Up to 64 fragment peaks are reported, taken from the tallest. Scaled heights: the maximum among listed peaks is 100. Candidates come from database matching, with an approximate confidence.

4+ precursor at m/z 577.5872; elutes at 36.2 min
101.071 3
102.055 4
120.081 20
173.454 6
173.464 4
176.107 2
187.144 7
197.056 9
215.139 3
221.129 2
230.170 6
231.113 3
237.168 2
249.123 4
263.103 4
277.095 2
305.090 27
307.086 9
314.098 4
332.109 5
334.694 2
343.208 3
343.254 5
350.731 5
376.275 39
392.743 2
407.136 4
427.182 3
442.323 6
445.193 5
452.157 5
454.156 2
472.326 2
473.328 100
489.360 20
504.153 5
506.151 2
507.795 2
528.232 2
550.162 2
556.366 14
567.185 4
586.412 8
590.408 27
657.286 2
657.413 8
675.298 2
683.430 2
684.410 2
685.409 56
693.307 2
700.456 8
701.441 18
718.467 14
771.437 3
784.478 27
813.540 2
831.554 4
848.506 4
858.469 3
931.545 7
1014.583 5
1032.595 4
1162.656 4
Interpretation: [+229.1629]-LVNEVFTIDDTLQTLK[+229.1629] (confidence 99%)
Molecular formula: C99[13C]8H177N21[15N]2O32; Calculated mass: 2306.3139 Da; Error: +2.5 ppm; Order not shown by the fragments: D9-T11
Peak labels:
101.071 → immonium Q
102.055 → immonium E
120.081 → immonium F
187.144 → int. TI-CO
215.139 → int. TI
221.129 → int. FT-CO
230.170 → cleaved tag
231.113 → int. FT-H2O
249.123 → int. FT
314.098 → int. DDT-H2O
332.109 → int. DDT
343.254 → b1
350.731 → y4-H2O++
376.275 → y1
442.323 → b2
445.193 → int. TIDD
489.360 → y2
556.366 → b3
590.408 → y3
657.413 → a4
685.409 → b4
700.456 → y4-H2O
701.441 → y4-NH3
718.467 → y4
784.478 → b5
813.540 → y5-H2O
831.554 → y5
931.545 → b6
1014.583 → b7-H2O
1032.595 → b7
1162.656 → y8

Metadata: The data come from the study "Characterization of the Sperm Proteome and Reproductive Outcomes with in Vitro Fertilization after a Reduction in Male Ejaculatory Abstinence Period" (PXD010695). Species: Homo sapiens. Recorded for this sample: material: sperm from semen; clinical group: normal. Enzyme used for proteolysis: trypsin. Run on Orbitrap Fusion, fragmented with HCD.